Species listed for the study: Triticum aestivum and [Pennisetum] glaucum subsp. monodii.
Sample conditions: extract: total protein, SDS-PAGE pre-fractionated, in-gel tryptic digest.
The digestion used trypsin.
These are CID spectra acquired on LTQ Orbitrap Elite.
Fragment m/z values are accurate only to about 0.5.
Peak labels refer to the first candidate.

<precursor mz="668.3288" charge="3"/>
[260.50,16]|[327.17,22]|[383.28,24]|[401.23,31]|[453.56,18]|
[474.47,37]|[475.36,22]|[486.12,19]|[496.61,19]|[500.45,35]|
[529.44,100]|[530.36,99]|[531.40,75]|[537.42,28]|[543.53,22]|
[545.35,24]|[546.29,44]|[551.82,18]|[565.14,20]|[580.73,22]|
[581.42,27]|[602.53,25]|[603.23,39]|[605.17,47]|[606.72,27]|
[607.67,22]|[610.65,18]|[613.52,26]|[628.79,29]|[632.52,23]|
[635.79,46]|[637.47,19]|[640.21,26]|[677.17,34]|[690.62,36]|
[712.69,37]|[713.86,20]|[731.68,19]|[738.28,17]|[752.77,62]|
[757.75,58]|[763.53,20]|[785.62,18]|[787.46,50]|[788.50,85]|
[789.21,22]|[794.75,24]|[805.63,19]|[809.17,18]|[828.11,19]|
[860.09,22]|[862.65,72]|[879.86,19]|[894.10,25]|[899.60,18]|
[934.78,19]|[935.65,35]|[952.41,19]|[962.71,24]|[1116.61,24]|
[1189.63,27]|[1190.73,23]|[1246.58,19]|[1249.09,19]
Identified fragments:
500.45 b5
529.44 y5
613.52 b6
637.47 y12-H2O²⁺
712.69 b7
713.86 b7+i
738.28 b14²⁺
752.77 y14²⁺
757.75 y7
809.17 y15²⁺
879.86 b17²⁺
Candidate sequences:
  DAEAILVNSFDAVEPDAAR	strong
Formula: C86H135N23O32; Calculated monoisotopic mass: 2001.9643 Da; Precursor error: +0.1 ppm; Share of listed intensity explained: 21%; Protein match: Hydroquinone glucosyltransferase, putative, expressed (HGT_1, A0A9R1JR98); Neutral mass: 2001.965 Da